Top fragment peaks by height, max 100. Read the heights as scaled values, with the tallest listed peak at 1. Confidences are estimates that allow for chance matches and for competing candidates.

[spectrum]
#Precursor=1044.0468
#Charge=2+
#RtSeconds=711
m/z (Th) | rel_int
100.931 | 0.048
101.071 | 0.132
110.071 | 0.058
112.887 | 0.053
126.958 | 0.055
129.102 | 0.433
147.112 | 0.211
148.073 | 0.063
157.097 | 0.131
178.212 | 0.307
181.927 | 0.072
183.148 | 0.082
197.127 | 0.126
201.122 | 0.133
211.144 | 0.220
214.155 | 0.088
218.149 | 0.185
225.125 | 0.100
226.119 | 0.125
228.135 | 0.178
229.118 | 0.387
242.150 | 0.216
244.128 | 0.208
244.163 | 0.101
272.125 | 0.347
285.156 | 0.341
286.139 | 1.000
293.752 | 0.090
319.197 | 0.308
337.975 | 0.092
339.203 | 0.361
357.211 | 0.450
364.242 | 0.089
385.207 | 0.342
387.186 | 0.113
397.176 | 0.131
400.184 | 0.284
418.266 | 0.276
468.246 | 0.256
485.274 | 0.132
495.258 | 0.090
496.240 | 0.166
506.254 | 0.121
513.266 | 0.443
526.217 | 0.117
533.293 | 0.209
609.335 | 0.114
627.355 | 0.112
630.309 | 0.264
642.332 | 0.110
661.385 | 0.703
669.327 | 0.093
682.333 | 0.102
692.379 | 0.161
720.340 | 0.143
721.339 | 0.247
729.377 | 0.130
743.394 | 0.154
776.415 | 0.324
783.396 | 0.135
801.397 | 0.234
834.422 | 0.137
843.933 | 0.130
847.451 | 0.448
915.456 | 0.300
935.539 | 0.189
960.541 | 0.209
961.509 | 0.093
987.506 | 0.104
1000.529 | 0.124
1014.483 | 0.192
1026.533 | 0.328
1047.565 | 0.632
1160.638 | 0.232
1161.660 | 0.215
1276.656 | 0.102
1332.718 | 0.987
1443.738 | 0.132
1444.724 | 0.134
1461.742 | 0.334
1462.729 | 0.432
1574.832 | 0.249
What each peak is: 101.071 [Imm-Q] | 129.102 [y1-18] | 147.112 [y1] | 157.097 [internal GV] | 201.122 [a2] | 214.155 [internal QL-28] | 218.149 [y2] | 228.135 [internal VQ] | 229.118 [b2] | 242.150 [internal QL] | 244.128 [internal DK] | 272.125 [internal DGV] | 285.156 [internal GVQ] | 286.139 [b3] | 319.197 [y3] | 357.211 [a4] | 385.207 [b4] | 387.186 [internal SLAD] | 400.184 [internal DGVQ] | 418.266 [y4] | 485.274 [a5] | 495.258 [b5-18] | 496.240 [b5-17] | 513.266 [b5] | 533.293 [y5] | 661.385 [y6] | 776.415 [y7] | 847.451 [y8] | 960.541 [y9] | 987.506 [y19^2] | 1047.565 [y10] | 1160.638 [y11] | 1443.738 [y14-18] | 1444.724 [y14-17] | 1461.742 [y14] | 1574.832 [y15]
Plausible peptides:
1) LDGVQLEGDLSLADKDVTAK	near certain, 99%
PTMs: none
Calculated mass: 2086.0794 Da
Mass error: -0.2 ppm
Matched intensity: 57%
Cleavages seen: 17 of 19
Observed mass: 2086.079 Da
Residues the ladder does not order: E7-D9

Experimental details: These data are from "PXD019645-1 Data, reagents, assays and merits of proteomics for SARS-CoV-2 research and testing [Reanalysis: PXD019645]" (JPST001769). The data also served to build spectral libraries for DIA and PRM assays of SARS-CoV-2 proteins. The protein sample was treated with trypsin for digestion. Tandem mass spectra were obtained on Orbitrap Fusion Lumos.